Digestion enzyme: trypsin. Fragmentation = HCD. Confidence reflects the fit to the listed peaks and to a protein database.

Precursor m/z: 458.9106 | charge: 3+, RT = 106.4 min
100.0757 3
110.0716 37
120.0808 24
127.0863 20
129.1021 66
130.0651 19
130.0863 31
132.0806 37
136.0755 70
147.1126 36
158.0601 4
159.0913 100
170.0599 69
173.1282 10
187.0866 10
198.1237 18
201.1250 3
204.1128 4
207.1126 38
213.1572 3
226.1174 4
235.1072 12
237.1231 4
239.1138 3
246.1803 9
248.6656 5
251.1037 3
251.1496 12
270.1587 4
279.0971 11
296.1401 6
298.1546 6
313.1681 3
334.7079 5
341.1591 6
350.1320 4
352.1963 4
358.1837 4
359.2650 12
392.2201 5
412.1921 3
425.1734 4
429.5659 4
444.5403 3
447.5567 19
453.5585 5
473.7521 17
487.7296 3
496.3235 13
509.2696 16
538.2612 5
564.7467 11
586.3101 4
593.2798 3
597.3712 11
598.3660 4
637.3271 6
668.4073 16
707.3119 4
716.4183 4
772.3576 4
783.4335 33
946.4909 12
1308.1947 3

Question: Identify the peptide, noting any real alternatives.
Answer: [Carbamyl]-WKAYDATHLVK - almost certain

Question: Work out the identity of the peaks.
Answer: imm. W 159.0913, imm. Y 136.0755, y1-H2O 129.1021, internal AY-CO 207.1126, imm. H 110.0716, y1 147.1126, y7 783.4335, y1-NH3 130.0863, y8^2 473.7521, y9^2 509.2696, y6 668.4073, y4 496.3235, y3 359.2650, internal AY 235.1072, internal HL 251.1496, y8 946.4909, internal YD 279.0971, y5 597.3712, y2 246.1803, b2-NH3 341.1591, y7^2 392.2201, y6^2 334.7079, y4^2 248.6656, internal THL 352.1963, internal DATH 425.1734, b5 707.3119, b2 358.1837, internal AYD 350.1320, internal YD-CO 251.1037, b3-NH3 412.1921, internal TH 239.1138, internal LV 213.1572

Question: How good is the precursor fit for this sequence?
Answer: Referenced to the computed m/z of 458.9103, the error is +0.6 ppm.

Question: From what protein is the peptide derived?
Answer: S-formylglutathione hydrolase (ESD, P10768), residues 199 to 209.